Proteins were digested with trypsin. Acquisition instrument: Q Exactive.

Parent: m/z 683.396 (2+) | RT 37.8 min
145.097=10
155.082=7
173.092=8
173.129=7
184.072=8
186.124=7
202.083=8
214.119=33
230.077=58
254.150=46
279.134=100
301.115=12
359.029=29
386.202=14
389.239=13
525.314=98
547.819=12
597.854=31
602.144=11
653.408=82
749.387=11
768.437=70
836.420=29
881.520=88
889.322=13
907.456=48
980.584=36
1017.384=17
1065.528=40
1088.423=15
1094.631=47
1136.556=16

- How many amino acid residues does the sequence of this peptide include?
  The peptide is 13 residues long.

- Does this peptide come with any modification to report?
  No, none to report.

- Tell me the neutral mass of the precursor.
  Computed: 1364.777 Da. Method: (m/z − 1.00728) × 2.

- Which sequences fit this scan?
  ATVNVLDKPGPVR
Match probability: 99%

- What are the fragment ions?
  525.31 y5 | 653.41 y6 +K | 768.44 y7 +D | 881.52 y8 +L | 980.58 y9 +V | 1094.63 y10 +N | 547.82 y10 2+ | 173.09 b2 +AT | 386.20 b4 +VN | 155.08 b2-H2O | 254.15 b3-H2O | 145.10 a2 | 186.12 internal VN-CO | 214.12 internal VN

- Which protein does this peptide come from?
  Titin (Ttn, A2ASS6), residues 20078 to 20090.

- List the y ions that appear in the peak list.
  y5, y6, y7, y8, y9 and y10.